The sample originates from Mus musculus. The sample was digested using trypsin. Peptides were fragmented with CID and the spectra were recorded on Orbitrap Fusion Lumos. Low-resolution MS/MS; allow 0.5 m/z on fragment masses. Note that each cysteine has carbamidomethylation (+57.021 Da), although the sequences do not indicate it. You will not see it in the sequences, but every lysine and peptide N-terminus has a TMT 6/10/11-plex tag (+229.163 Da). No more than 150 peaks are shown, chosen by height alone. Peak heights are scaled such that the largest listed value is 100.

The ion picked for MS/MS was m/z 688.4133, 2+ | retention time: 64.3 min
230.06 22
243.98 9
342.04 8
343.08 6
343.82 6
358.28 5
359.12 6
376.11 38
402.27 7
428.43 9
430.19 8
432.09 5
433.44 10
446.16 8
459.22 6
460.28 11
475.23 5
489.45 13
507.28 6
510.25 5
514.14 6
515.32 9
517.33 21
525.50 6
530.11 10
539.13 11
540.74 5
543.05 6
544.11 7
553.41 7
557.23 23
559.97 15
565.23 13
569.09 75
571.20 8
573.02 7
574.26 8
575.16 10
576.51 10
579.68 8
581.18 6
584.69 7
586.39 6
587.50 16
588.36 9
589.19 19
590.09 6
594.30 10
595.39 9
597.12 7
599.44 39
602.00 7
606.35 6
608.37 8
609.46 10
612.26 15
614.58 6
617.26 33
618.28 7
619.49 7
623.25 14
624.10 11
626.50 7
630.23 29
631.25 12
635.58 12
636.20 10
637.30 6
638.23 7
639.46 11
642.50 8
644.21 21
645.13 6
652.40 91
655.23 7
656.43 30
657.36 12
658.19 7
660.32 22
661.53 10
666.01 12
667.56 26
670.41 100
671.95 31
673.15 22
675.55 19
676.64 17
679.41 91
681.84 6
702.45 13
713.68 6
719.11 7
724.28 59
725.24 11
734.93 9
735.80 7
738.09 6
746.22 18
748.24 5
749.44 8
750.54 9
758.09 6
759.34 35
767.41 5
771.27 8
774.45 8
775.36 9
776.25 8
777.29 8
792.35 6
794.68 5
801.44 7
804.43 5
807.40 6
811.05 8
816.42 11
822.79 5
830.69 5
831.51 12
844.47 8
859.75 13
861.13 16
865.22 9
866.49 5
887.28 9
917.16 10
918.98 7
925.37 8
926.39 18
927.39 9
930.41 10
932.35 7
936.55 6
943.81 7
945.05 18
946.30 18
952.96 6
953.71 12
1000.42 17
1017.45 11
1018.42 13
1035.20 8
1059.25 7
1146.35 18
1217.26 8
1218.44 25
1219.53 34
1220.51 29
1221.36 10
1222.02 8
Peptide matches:
1. SLSIEGPSK [confident, 99%]
Mods: only the fixed ones | Mass error: -0.3 ppm | Explained intensity: 18% | Backbone bonds with an ion: 6 of 8 | Source protein: Filamin-A (Flna, Q8BTM8) | Protein positions: 2081-2089 | Measured neutral mass: 1374.812 Da | Specificity: one end was not made by the enzyme
Assignments: 679.41 = precursor-H2O^2, 376.11 = y1, 759.34 = b5, 617.26 = y4, 630.23 = b4, 517.33 = b3, 746.22 = y5, 946.30 = y7, 1000.42 = b8, 612.26 = b4-H2O, 631.25 = b4 isotope, 816.42 = b6, 430.19 = b2, 446.16 = y2-NH3, 402.27 = a2, 618.28 = y4 isotope, 359.12 = y1-NH3